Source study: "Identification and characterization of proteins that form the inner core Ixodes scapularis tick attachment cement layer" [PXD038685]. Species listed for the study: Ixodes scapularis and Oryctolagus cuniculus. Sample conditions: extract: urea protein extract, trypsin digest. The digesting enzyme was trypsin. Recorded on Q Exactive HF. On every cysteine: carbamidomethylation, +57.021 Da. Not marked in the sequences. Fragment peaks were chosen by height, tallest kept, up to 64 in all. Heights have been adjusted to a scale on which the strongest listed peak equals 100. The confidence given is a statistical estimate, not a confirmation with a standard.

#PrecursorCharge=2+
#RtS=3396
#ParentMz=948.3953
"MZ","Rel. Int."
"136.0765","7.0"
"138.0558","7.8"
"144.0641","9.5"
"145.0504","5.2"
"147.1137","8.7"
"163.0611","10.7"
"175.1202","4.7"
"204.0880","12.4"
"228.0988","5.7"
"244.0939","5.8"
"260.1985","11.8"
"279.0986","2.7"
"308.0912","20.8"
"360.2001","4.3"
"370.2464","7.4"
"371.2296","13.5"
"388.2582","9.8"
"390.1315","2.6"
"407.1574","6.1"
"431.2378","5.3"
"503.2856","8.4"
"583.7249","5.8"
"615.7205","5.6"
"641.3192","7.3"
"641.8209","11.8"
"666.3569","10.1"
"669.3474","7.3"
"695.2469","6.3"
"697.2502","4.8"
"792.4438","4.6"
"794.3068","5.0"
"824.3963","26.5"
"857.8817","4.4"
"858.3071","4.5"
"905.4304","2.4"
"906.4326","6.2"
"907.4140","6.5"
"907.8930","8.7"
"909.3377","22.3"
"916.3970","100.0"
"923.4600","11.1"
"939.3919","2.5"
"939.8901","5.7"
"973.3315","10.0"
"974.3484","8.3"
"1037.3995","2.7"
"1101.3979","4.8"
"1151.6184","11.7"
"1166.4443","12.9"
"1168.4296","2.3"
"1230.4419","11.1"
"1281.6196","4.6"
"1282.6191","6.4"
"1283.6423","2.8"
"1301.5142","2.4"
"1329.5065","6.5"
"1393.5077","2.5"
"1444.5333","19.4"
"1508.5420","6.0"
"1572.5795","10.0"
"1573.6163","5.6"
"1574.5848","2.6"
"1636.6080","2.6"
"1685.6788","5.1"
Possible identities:
1) RM(ox)CACYDQEYDQIK: firm, 99%
Modified residues: oxidation on M2; Mass error: +5.9 ppm; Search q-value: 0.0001; Residues whose order the peaks leave open: R1-C5
Identified fragments: {"imm Y": 136.08, "y(1)": 147.11, "y(2)": 260.20, "y(3)-H2O": 370.25, "y(3)-NH3": 371.23, "y(3)": 388.26, "YDQ internal": 407.16, "y(4)": 503.29, "b(9)++": 615.72, "y(5)": 666.36, "b(5)": 695.25, "b(10)++": 697.25, "b(6)-CH4SO": 794.31, "b(6)": 858.31, "y(7)-H2O": 905.43, "y(7)-NH3": 906.43, "b(7)-CH4SO": 909.34, "parent-CH4SO++": 916.40, "y(7)": 923.46, "parent-H2O++": 939.39, "parent-NH3++": 939.89, "b(7)": 973.33, "b(8)-CH4SO": 1037.40, "b(8)": 1101.40, "b(9)-CH4SO": 1166.44, "b(9)": 1230.44, "b(10)-CH4SO": 1329.51, "b(10)": 1393.51, "b(11)-CH4SO": 1444.53, "b(11)": 1508.54, "b(12)": 1636.61, "b(13)-CH4SO": 1685.68}